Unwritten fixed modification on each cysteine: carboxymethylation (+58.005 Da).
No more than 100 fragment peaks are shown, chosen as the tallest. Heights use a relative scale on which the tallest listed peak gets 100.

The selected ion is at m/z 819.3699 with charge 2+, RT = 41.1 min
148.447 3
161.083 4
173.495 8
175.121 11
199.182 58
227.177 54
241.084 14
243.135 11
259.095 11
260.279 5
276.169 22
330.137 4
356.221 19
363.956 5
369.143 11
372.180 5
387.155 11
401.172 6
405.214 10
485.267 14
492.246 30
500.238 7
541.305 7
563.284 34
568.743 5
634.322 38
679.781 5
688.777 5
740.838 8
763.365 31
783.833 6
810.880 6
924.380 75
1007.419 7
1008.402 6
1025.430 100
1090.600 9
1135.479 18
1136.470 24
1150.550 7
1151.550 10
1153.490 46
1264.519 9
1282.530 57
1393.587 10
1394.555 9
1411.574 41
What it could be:
1) LLEEQTCEAASETR (high, 99%)
Formula: C65H108N18O29S | Theoretical neutral mass: 1636.7250 Da | Explained intensity: 87% | Cleavages seen: 12 of 13 | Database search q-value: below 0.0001 | Neutral mass: 1636.725 Da | Stretches of unproven order: none
Matched peaks:
- y9, 1025.430
- y8, 924.380
- a2, 199.182
- y11, 1282.530
- b2, 227.177
- y10, 1153.490
- y12, 1411.574
- y6, 634.322
- y5, 563.284
- y7, 763.365
- y4, 492.246
- y10-NH3, 1136.470
- y2, 276.169
- b3, 356.221
- y10-H2O, 1135.479
- int EE-H2O, 241.084
- b4, 485.267
- y1, 175.121
- int EE, 259.095
- int EEQ, 387.155
- int EEQ-H2O, 369.143
- int LE, 243.135
- y3, 405.214
- y12-NH3, 1394.555
- y11-H2O, 1264.519
- int LEEQ, 500.238
- y9-H2O, 1007.419
- y9-NH3, 1008.402
- int LEE, 372.180

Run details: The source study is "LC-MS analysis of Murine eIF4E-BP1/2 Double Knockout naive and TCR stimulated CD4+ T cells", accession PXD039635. The sample derives from Mus musculus. The sample: material: CD4+ T cells. The protease used was trypsin. The instrument was Orbitrap Fusion.